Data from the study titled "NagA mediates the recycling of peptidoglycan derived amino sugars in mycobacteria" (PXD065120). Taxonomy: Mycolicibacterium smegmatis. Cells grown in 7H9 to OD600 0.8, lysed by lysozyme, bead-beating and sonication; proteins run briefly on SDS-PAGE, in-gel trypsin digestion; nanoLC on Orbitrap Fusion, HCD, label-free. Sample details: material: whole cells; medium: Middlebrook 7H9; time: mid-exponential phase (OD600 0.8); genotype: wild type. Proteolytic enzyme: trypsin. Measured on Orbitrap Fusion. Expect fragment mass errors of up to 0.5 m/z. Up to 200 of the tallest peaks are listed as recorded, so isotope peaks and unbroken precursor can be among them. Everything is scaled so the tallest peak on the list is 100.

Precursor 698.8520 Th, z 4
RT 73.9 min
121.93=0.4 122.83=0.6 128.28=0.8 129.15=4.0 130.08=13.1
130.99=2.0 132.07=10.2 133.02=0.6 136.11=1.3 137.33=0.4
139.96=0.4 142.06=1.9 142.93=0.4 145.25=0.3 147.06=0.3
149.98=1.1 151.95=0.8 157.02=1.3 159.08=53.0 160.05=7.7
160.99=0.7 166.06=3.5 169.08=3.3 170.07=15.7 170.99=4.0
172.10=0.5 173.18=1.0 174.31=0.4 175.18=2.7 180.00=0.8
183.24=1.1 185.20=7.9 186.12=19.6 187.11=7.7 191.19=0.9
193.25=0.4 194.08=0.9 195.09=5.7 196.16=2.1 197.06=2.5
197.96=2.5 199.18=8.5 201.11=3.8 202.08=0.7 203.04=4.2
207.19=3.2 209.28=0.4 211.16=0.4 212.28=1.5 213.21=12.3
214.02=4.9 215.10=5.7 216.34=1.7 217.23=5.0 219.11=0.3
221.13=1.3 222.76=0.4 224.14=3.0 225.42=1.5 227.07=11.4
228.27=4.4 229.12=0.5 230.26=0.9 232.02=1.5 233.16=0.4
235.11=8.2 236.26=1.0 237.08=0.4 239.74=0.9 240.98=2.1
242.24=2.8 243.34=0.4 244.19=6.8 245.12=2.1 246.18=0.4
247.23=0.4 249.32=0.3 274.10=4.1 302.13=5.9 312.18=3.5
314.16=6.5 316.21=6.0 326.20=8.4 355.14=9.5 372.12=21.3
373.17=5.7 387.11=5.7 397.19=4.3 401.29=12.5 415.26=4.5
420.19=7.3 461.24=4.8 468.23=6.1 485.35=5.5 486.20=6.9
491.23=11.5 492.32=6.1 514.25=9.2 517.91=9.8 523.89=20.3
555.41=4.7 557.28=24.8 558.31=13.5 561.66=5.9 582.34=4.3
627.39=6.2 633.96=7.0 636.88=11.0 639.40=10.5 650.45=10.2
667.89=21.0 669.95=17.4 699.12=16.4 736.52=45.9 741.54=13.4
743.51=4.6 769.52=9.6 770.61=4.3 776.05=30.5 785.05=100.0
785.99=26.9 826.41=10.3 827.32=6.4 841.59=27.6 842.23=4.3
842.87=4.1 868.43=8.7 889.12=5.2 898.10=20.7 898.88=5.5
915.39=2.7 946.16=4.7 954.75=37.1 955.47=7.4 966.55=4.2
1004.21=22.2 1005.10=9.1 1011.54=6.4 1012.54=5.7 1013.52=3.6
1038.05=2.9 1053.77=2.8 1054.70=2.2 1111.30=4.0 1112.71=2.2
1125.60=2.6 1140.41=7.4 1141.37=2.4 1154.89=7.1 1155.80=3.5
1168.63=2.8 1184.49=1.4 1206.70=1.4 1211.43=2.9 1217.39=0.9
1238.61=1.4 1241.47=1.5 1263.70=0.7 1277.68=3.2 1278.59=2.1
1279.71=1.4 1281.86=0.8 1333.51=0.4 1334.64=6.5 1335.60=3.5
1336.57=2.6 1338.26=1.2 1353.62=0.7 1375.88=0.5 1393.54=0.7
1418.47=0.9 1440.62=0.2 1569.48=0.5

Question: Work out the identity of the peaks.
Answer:
175.18  y1+ +R
420.19  y4+ +TSG
557.28  y5+ +H
769.52  y7+ +PD
826.41  y8+ +G
1011.54  y10+ +GQ
1140.41  y11+ +E
1277.68  y12+ +H
639.40  y12++
1334.64  y13+ +G
667.89  y13++
736.52  y14++ +H
785.05  y15++ +P
523.89  y15+++
841.59  y16++ +L
898.10  y17++ +L
954.75  y18++ +L
636.88  y18+++
1004.21  y19++ +V
1053.77  y20++ +V
244.19  b2+ +WG
372.12  b3+ +Q
215.10  y2-NH3+
302.13  y3-NH3+
776.05  y15-H2O++
355.14  b3-NH3+
468.23  b4-NH3+
868.43  b8-NH3+
159.08  W immonium
373.17  b3+ isotope
770.61  y7+ isotope
827.32  y8+ isotope
1141.37  y11+ isotope
1278.59  y12+ isotope
1335.60  y13+ isotope

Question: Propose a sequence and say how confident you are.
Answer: WGQLSDVVLLLPHGHEGQGPDHTSGR
Estimated probability: 99%

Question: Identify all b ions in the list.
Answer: b2 and b3.

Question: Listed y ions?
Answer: y1, y4, y5, y7, y8, y10, y11, y12, y13, y14, y15, y16, y17, y18, y19 and y20.

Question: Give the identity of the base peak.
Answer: Identity of m/z 785.05: y15++ - the last 15 residues (PHGHEGQGPDHTSGR), charge 2+.

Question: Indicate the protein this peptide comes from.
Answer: Multifunctional 2-oxoglutarate metabolism enzyme (kgd, A0R2B1), residues 999 to 1024.